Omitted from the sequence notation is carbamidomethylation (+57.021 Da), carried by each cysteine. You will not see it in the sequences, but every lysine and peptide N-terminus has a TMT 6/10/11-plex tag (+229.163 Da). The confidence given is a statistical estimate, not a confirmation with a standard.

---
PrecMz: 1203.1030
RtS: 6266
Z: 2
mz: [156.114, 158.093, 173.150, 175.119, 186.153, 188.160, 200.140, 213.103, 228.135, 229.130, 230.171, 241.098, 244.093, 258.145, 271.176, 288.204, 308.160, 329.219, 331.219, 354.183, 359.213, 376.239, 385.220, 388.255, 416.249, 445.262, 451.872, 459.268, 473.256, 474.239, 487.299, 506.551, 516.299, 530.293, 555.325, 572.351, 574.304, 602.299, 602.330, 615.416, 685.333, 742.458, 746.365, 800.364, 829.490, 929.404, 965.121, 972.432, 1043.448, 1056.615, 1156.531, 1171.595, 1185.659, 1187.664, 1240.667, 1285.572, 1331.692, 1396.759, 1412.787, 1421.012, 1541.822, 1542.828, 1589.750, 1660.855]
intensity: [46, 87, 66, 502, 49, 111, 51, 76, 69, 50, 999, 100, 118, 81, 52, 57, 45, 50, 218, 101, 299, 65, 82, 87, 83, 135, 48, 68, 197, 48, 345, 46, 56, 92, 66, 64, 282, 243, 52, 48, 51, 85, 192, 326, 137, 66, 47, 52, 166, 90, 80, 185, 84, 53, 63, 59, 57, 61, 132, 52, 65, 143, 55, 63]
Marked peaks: y1-NH3+ at 158.09, y1+ at 175.12, whole tag at 230.17, int SGI at 258.15, y2-NH3+ at 271.18, y2+ at 288.20, a1+ at 331.22, b1+ at 359.21, y3-NH3+ at 385.22, a2+ at 445.26, y4+ at 459.27, b2+ at 473.26, y5-NH3+ at 555.33, y5+ at 572.35, a3+ at 574.30, b3+ at 602.30, b4-CH4SO+ at 685.33, y7+ at 742.46, b5-CH4SO+ at 800.36, y8+ at 829.49, b6-CH4SO+ at 929.40, b7-CH4SO+ at 1043.45, y10+ at 1056.62, b8-CH4SO+ at 1156.53, y11+ at 1185.66, b9-CH4SO+ at 1285.57, y13+ at 1412.79, y14+ at 1541.82
Best hit: ENEM[+15.9949]DENLEQVSGIIGNLR
Match probability: 99%
Mods: oxidation on M4
Formula: C96[13C]4H166N27[15N]O38S
Error: +7.1 ppm
Matched intensity: 62%
Cleavages seen: 13 of 18
Protein match: Synaptosomal-associated protein 25 (Snap25, P60879)
Protein positions: 143-161
Precursor neutral mass: 2404.191 Da
Order not fixed by the main ion series: M4-D5, N7-L8, Q10-V11, G13-I14, G16-N17

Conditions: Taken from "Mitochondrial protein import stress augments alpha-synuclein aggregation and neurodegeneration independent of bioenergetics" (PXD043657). The sample derives from Mus musculus. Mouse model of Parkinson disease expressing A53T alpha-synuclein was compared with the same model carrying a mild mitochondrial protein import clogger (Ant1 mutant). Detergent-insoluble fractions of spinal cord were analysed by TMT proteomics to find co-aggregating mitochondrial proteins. Recorded for this sample: material: spinal cord, Triton X-100 insoluble fraction; extract: 0.5% Triton X-100 insoluble fraction. Proteins were subjected to digestion with trypsin. Acquisition was done on Orbitrap Fusion Lumos.